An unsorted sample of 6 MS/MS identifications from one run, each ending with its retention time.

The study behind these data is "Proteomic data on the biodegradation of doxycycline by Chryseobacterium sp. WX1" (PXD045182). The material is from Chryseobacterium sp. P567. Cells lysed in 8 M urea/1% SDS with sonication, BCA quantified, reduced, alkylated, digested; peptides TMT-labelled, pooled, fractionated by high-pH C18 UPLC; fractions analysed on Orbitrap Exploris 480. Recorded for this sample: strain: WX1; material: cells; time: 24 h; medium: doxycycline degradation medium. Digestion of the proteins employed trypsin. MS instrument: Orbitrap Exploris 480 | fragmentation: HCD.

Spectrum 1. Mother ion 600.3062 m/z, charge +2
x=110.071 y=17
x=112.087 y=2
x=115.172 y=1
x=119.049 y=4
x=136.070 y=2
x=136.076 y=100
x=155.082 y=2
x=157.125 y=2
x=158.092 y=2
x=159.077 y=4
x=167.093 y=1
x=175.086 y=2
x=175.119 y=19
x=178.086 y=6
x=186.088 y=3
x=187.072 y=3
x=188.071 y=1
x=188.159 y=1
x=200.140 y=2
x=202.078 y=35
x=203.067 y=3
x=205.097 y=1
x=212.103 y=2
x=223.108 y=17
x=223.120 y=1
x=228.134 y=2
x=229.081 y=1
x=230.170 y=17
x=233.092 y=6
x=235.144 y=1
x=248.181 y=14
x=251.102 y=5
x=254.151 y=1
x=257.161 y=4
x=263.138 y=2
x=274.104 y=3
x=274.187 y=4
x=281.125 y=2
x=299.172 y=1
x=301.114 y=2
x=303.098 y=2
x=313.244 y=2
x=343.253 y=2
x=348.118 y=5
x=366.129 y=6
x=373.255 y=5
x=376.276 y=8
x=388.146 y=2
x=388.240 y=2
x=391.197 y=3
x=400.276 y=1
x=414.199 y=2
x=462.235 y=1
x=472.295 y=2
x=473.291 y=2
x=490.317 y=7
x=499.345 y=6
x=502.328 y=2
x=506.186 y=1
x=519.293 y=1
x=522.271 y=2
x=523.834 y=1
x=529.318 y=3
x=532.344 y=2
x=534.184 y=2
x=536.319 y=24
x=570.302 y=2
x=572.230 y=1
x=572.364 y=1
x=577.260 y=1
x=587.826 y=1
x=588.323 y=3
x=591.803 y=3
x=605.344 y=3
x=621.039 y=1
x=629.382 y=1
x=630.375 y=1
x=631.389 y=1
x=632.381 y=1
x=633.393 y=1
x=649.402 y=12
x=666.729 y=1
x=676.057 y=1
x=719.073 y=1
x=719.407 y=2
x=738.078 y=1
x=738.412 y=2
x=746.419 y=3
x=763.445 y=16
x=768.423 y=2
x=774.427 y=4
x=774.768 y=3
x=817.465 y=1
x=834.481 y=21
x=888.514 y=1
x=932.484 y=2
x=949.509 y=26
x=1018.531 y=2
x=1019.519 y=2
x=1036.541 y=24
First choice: YSDANIYVVR (0.99)
Peak annotations:
m/z 112.087: imm(R-NH3)
m/z 136.076: imm(Y)
m/z 158.092: y1-NH3
m/z 159.077: DA-CO internal
m/z 175.119: y1
m/z 186.088: AN internal
m/z 187.072: DA internal
m/z 200.140: NI-CO internal
m/z 203.067: SD internal
m/z 223.108: a2
m/z 228.134: NI internal
m/z 233.092: b2-H2O
m/z 235.144: YV-CO internal
m/z 251.102: b2
m/z 257.161: y2-NH3
m/z 263.138: YV internal
m/z 274.104: SDA internal
m/z 274.187: y2
m/z 299.172: ANI internal
m/z 301.114: DAN internal
m/z 348.118: b3-H2O
m/z 366.129: b3
m/z 373.255: y3
m/z 388.146: SDAN internal
m/z 391.197: NIY internal
m/z 414.199: DANI internal
m/z 462.235: ANIY internal
m/z 519.293: y4-NH3
m/z 534.184: b5-NH3
m/z 536.319: y4
m/z 632.381: y5-NH3
m/z 649.402: y5
m/z 746.419: y6-NH3
m/z 763.445: y6
m/z 834.481: y7
m/z 932.484: y8-NH3
m/z 949.509: y8
m/z 1018.531: y9-H2O
m/z 1019.519: y9-NH3
m/z 1036.541: y9
RT: 21.6 min

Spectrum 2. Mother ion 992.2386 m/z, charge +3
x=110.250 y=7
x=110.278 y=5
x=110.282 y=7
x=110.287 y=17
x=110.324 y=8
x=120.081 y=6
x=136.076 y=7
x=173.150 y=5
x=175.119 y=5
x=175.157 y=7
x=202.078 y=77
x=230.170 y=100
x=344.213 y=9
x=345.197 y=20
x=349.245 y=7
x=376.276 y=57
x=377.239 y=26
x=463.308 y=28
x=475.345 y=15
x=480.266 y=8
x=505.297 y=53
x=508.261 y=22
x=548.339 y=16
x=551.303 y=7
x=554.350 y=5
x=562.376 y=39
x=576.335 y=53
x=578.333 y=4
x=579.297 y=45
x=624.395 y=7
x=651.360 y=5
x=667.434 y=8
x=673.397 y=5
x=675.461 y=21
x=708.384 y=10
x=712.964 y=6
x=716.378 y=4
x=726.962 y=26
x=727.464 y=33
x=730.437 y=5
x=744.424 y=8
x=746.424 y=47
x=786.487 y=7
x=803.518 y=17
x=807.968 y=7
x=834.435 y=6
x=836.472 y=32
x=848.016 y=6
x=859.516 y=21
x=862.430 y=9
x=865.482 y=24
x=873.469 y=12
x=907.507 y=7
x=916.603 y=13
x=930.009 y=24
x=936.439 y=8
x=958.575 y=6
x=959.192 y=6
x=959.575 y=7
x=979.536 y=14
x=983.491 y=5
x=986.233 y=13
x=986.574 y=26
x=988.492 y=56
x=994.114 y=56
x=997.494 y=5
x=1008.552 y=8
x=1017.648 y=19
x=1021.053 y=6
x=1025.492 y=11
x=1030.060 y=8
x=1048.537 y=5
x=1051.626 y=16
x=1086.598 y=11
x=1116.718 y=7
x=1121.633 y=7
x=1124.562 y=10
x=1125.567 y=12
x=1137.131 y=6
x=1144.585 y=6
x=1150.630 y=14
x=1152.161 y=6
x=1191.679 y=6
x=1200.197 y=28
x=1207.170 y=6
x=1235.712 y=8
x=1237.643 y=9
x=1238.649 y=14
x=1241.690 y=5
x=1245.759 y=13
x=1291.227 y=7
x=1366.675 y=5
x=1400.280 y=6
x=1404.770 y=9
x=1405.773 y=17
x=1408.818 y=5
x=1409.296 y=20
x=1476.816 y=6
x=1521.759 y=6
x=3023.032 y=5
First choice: [TMT6plex]-FQAPAEN[Deamidated]GVIK[TMT6plex]DEVTLQISVK[TMT6plex] (0.99)
Peak annotations:
m/z 120.081: imm(F)
m/z 230.170: intact tag
m/z 349.245: a1
m/z 376.276: y1
m/z 377.239: b1
m/z 475.345: y2
m/z 505.297: b2
m/z 548.339: a3
m/z 562.376: y3
m/z 576.335: b3
m/z 675.461: y4
m/z 744.424: b5
m/z 786.487: y5-NH3
m/z 803.518: y5
m/z 807.968: b11^2
m/z 865.482: b12^2
m/z 873.469: b6
m/z 916.603: y6
m/z 930.009: b13^2
m/z 979.536: b14^2
m/z 986.233: precursor-H2O^3
m/z 986.574: precursor-NH3^3
m/z 988.492: b7
m/z 994.114: y14^2
m/z 1017.648: y7
m/z 1021.053: b15-H2O^2
m/z 1030.060: b15^2
m/z 1051.626: y15^2
m/z 1086.598: b16^2
m/z 1116.718: y8
m/z 1144.585: b9
m/z 1150.630: b17^2
m/z 1191.679: y18-NH3^2
m/z 1200.197: y18^2
m/z 1207.170: b18^2
m/z 1235.712: y19^2
m/z 1241.690: b19-H2O^2
m/z 1245.759: y9
m/z 1291.227: b20-H2O^2
RT: 39.9 min

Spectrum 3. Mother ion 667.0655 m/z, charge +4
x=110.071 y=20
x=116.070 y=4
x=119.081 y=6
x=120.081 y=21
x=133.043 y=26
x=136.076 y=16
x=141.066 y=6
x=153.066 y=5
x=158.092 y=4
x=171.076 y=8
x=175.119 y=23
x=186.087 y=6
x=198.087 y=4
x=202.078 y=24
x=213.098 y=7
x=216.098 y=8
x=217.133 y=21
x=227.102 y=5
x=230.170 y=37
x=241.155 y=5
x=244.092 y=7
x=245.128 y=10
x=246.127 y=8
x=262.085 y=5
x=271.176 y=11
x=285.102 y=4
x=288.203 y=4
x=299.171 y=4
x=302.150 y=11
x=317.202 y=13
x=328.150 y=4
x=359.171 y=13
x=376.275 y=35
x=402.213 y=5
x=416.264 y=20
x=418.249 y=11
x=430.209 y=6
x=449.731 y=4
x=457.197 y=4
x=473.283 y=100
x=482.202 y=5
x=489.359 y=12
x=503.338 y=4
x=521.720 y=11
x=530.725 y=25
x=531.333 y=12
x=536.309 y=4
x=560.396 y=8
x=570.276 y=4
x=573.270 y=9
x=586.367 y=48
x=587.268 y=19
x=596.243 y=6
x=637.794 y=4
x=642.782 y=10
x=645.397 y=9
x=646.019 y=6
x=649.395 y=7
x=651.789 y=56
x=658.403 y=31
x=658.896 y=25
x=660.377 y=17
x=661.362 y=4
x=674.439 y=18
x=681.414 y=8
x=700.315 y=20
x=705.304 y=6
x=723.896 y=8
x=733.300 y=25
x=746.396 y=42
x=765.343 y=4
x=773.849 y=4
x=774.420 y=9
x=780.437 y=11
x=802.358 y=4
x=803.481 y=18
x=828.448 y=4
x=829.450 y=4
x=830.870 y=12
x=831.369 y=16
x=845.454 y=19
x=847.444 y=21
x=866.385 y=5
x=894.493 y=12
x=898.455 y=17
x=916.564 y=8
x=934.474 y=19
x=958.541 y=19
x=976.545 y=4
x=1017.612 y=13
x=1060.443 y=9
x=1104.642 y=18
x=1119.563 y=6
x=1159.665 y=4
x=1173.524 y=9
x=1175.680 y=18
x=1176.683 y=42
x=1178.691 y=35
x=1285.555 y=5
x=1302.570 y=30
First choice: NETHNHPTEIEPFGGASTC[Carbamidomethyl]LGGAIR (0.99)
Peak annotations:
m/z 110.071: imm(H)
m/z 120.081: imm(F)
m/z 133.043: imm(C(cam))
m/z 158.092: y1-NH3
m/z 175.119: y1
m/z 186.087: GGA internal
m/z 216.098: a2
m/z 217.133: PF-CO internal
m/z 227.102: EP internal
m/z 244.092: b2
m/z 245.128: PF internal
m/z 262.085: TC[Carbamidomethyl] internal
m/z 271.176: y2-NH3
m/z 288.203: y2
m/z 299.171: LGGA internal
m/z 302.150: PFG internal
m/z 328.150: PTE internal
m/z 359.171: PFGG internal
m/z 416.264: y4
m/z 430.209: PFGGA internal
m/z 457.197: b8-H2O^2
m/z 473.283: y5
m/z 482.202: b4
m/z 521.720: b9-H2O^2
m/z 530.725: b9^2
m/z 570.276: PTEIE internal
m/z 586.367: y6
m/z 587.268: b10^2
m/z 596.243: b5
m/z 642.782: b11-H2O^2
m/z 651.789: b11^2
m/z 700.315: b12^2
m/z 705.304: a6
m/z 733.300: b6
m/z 746.396: y7
m/z 765.343: b13-NH3^2
m/z 773.849: b13^2
m/z 802.358: b14^2
m/z 830.870: b15^2
m/z 831.369: b15^2 isotope
m/z 847.444: y8
m/z 866.385: b16^2
m/z 934.474: y9
m/z 1060.443: b9
m/z 1119.563: y12
m/z 1173.524: b10
m/z 1285.555: b11-NH3
m/z 1302.570: b11
RT: 27.5 min

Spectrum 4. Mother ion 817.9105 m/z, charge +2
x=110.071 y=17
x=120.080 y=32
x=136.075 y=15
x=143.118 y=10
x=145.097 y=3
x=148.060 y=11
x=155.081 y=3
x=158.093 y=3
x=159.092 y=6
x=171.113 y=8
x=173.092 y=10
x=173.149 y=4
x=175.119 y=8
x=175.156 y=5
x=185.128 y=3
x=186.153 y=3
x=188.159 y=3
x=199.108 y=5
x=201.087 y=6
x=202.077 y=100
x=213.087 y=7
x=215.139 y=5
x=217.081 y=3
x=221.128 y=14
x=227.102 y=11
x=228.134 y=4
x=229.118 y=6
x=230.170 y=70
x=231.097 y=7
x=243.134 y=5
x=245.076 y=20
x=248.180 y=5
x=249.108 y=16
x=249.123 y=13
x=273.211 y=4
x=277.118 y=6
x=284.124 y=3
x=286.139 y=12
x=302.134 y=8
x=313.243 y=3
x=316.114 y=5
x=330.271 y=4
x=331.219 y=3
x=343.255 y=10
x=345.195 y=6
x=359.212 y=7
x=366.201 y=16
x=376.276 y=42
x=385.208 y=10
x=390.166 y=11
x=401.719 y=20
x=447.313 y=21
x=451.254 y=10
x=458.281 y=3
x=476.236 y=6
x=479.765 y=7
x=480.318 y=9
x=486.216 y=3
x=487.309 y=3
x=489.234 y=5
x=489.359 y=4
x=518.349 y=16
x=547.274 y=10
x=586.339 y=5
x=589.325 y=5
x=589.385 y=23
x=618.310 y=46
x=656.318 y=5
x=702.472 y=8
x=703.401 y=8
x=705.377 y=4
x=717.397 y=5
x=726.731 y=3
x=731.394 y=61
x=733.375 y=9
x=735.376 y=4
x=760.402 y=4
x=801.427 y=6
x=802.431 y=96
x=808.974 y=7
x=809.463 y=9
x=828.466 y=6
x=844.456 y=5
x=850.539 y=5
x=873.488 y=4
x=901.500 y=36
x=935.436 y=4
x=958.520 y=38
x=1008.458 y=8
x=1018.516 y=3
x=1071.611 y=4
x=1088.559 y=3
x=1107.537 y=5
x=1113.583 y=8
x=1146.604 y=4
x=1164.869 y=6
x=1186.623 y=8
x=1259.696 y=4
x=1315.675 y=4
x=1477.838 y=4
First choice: [TMT6plex]-DMAALAVGLDEATE (0.99)
Peak annotations:
m/z 148.060: y1
m/z 228.134: AVG internal
m/z 230.170: intact tag
m/z 231.097: y2-H2O
m/z 249.108: y2
m/z 286.139: GLD internal
m/z 302.134: y3-H2O
m/z 316.114: DEA internal
m/z 345.195: b1
m/z 385.208: VGLD internal
m/z 476.236: b2
m/z 547.274: b3
m/z 618.310: b4
m/z 703.401: a5
m/z 731.394: b5
m/z 802.431: b6
m/z 901.500: b7
m/z 958.520: b8
m/z 1071.611: b9
m/z 1186.623: b10
m/z 1315.675: b11
RT: 41.0 min

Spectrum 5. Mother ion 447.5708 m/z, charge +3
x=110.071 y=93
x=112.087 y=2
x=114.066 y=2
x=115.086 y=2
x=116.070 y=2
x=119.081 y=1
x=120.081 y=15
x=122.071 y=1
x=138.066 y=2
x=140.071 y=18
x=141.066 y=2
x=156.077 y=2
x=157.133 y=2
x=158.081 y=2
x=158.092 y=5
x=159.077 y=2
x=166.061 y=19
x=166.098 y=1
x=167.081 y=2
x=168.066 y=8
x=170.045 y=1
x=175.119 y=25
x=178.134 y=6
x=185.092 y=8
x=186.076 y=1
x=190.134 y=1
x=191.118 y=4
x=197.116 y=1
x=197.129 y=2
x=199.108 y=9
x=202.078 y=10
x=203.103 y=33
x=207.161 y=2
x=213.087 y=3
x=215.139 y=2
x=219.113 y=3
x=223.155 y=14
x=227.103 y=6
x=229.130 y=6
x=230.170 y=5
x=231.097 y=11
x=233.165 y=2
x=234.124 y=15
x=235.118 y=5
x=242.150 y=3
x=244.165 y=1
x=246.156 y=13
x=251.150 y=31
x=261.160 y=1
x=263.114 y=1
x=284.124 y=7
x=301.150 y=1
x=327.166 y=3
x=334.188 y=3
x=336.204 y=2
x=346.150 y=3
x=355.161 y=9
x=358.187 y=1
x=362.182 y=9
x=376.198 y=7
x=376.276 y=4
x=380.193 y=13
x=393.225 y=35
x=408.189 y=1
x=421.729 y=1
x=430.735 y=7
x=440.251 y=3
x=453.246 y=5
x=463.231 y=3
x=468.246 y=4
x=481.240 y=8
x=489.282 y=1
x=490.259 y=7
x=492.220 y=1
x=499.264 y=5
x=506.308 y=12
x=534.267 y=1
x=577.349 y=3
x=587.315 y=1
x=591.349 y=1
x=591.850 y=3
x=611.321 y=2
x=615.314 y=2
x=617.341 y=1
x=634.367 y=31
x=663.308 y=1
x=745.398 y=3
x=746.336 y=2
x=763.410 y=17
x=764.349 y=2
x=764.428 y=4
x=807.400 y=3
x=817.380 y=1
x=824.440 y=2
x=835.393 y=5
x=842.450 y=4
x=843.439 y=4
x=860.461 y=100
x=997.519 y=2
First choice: TELHPEGAIFAR (0.99)
Peak annotations:
m/z 110.071: imm(H)
m/z 112.087: imm(R-NH3)
m/z 120.081: imm(F)
m/z 158.092: y1-NH3
m/z 175.119: y1
m/z 191.118: FA-CO internal
m/z 197.116: y3^2
m/z 199.108: PE-CO internal
m/z 203.103: a2
m/z 213.087: b2-H2O
m/z 219.113: FA internal
m/z 223.155: LH-CO internal
m/z 227.103: PE internal
m/z 229.130: y2-NH3
m/z 231.097: b2
m/z 233.165: IF-CO internal
m/z 235.118: HP internal
m/z 242.150: GAI internal
m/z 246.156: y2
m/z 251.150: LH internal
m/z 261.160: IF internal
m/z 284.124: PEG internal
m/z 355.161: PEGA internal
m/z 362.182: ELH-H2O internal
m/z 376.198: y3-NH3
m/z 380.193: ELH internal
m/z 393.225: y3
m/z 421.729: y8-H2O^2
m/z 430.735: y8^2
m/z 453.246: a4
m/z 463.231: b4-H2O
m/z 468.246: PEGAI internal
m/z 481.240: b4
m/z 489.282: y4-NH3
m/z 490.259: y9-H2O^2
m/z 499.264: y9^2
m/z 506.308: y4
m/z 577.349: y5
m/z 611.321: y11-H2O^2
m/z 615.314: PEGAIF internal
m/z 617.341: y6-NH3
m/z 634.367: y6
m/z 745.398: y7-H2O
m/z 763.410: y7
m/z 807.400: a8
m/z 817.380: b8-H2O
m/z 835.393: b8
m/z 842.450: y8-H2O
m/z 843.439: y8-NH3
m/z 860.461: y8
m/z 997.519: y9
RT: 21.7 min

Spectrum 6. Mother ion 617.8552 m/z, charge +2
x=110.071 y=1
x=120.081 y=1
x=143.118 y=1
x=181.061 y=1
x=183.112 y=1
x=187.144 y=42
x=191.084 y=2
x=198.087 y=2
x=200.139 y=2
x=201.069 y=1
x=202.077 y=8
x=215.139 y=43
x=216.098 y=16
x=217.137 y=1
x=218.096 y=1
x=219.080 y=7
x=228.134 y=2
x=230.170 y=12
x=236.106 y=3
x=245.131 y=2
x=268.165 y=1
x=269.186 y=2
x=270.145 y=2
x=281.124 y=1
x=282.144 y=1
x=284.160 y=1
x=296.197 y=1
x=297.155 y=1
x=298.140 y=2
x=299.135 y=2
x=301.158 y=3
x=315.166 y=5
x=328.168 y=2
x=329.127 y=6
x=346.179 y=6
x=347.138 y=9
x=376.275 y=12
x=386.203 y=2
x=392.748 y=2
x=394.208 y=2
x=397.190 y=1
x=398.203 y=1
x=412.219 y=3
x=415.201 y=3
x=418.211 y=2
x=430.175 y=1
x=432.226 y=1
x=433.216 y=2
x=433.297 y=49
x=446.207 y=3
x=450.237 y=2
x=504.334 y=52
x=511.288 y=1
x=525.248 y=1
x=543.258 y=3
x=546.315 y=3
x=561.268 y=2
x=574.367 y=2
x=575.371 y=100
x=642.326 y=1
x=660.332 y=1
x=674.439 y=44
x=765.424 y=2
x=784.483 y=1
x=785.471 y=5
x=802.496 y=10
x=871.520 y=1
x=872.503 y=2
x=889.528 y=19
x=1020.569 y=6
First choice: TLMSQVAAGK[TMT6plex] (0.99)
Peak annotations:
m/z 187.144: a2
m/z 191.084: MS-CO internal
m/z 198.087: SQ-H2O internal
m/z 200.139: QV-CO internal
m/z 201.069: MS-H2O internal
m/z 215.139: b2
m/z 216.098: SQ internal
m/z 217.137: LM-CO internal
m/z 219.080: MS internal
m/z 228.134: QV internal
m/z 230.170: intact tag
m/z 245.131: LM internal
m/z 297.155: SQV-H2O internal
m/z 315.166: SQV internal
m/z 328.168: b3-H2O
m/z 329.127: MSQ-H2O internal
m/z 346.179: b3
m/z 347.138: MSQ internal
m/z 376.275: y1
m/z 386.203: SQVA internal
m/z 415.201: b4-H2O
m/z 433.297: y2
m/z 446.207: MSQV internal
m/z 504.334: y3
m/z 543.258: b5-H2O
m/z 561.268: b5
m/z 575.371: y4
m/z 642.326: b6-H2O
m/z 660.332: b6
m/z 674.439: y5
m/z 785.471: y6-NH3
m/z 802.496: y6
m/z 871.520: y7-H2O
m/z 872.503: y7-NH3
m/z 889.528: y7
m/z 1020.569: y8
RT: 24.4 min